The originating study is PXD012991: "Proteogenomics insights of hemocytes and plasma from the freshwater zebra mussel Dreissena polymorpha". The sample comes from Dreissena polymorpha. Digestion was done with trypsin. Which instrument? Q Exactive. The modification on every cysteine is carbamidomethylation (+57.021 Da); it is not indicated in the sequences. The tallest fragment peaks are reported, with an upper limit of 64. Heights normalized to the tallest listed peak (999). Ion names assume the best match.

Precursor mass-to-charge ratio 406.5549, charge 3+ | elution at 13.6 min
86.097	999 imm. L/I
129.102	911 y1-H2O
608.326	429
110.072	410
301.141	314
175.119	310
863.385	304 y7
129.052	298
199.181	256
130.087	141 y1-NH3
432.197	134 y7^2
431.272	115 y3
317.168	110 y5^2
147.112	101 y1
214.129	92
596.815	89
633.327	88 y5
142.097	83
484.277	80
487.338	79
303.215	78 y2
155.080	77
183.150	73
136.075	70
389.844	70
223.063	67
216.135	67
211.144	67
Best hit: KLLDDSDQRK [99%]
Modifications: none; Molecular formula: C50H88N16O19; Share of listed intensity explained: 50%; Precursor neutral mass: 1216.643 Da